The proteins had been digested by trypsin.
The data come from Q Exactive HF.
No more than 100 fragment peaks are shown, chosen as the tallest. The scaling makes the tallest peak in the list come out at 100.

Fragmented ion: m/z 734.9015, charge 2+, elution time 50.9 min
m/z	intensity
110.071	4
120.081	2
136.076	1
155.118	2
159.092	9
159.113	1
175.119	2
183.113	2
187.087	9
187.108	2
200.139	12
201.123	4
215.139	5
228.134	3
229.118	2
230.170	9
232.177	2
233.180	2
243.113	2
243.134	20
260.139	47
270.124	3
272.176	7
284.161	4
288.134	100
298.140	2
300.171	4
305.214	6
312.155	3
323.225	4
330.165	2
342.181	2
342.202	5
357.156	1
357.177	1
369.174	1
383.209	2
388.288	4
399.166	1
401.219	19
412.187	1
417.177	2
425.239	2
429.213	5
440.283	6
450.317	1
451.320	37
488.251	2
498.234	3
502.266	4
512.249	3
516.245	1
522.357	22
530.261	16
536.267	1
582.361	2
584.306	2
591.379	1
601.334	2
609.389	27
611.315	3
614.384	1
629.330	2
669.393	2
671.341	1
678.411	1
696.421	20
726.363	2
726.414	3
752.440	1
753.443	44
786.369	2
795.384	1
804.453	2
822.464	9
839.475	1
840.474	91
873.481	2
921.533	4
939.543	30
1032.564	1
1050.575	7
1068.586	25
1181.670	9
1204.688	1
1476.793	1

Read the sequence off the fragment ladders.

The precursor is at m/z 734.9015, its charge is 2+, and its neutral mass is 1467.788 Da.

y series, C-terminal residue first, counted from water plus a proton (19.018):
y1 451.320: +432.302 = K(+304.21)
y2 522.357: +71.037 = A
y3 609.389: +87.032 = S
y4 696.421: +87.032 = S
y5 753.443: +57.022 = G
y6 840.474: +87.031 = S
y7 939.543: +99.069 = V
y8 1068.586: +129.043 = E
y9 1181.670: +113.084 = L/I
The gap from the last y ion to the whole peptide (MH+) is 287.13, which corresponds to possibly M + R, or T + W (order not shown)

b fragments, read from the N-terminus, starting with one proton (1.007):
b2 288.134: +287.127 = possibly M + R, or T + W (order not shown)
b3 401.219: +113.085 = L/I
b4 530.261: +129.042 = E
b5 629.330: +99.069 = V

Reading, N- to C-terminus: [gap 287.127]LEVSGSSAK[TMTpro] (unresolved stretches are given as masses). I and L are not distinguished.

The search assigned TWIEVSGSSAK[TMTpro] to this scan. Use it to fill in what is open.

Gap 287.127 -> TW (287.127)
Total: 1467.789 Da calculated, 1467.788 Da from the precursor.

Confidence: 99%
Annotated peaks: {"159.092": "immonium W", "159.113": "int(VS-28)", "187.108": "int(VS)", "201.123": "int(EV-28)", "215.139": "int(IE-28)", "229.118": "int(EV)", "243.134": "int(IE)", "260.139": "a_2", "270.124": "b_2-18", "272.176": "int(WI-28)", "288.134": "b_2", "300.171": "int(WI)", "305.214": "tag ion", "342.202": "int(IEV)", "383.209": "b_3-18", "401.219": "b_3", "429.213": "int(WIE)", "451.320": "y_1", "502.266": "a_4", "512.249": "b_4-18", "522.357": "y_2", "530.261": "b_4", "591.379": "y_3-18", "601.334": "a_5", "609.389": "y_3", "611.315": "b_5-18", "629.330": "b_5", "678.411": "y_4-18", "696.421": "y_4", "753.443": "y_5", "822.464": "y_6-18", "840.474": "y_6", "921.533": "y_7-18", "939.543": "y_7", "1050.575": "y_8-18", "1068.586": "y_8", "1181.670": "y_9"}